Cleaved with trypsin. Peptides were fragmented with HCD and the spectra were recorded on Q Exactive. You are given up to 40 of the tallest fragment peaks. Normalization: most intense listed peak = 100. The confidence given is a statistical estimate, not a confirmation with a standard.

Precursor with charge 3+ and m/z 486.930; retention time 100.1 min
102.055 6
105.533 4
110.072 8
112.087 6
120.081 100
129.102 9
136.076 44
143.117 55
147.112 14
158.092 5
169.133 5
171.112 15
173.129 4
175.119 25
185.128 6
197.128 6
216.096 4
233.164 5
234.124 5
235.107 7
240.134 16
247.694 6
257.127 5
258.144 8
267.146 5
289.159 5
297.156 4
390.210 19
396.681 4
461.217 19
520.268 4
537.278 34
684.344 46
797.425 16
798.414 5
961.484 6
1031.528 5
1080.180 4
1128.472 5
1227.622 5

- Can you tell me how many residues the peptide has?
  A total of 13 residues.

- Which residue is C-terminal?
  R, that is, arginine.

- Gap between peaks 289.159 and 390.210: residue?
  The difference is 101.051, which corresponds to threonine (T), residue mass 101.048.

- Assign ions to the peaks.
  112.087  R-NH3 immonium
120.081  F immonium
136.076  Y immonium
143.117  a2
158.092  y1-NH3
171.112  b2
175.119  y1
185.128  internal IA
216.096  internal TN
235.107  internal AY
240.134  internal GSI-H2O
258.144  internal GSI
289.159  y2
297.156  b4-H2O
390.210  y3
537.278  y4
684.344  y5
797.425  y6
1031.528  y8

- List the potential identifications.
  AVGSIAYLFFTNR
Estimated confidence: 98%

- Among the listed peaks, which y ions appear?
  y1, y2, y3, y4, y5, y6 and y8.

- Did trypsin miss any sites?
  Count: 0.

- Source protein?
  Low-density lipoprotein receptor (LDLR, P01130), residues 394 to 406.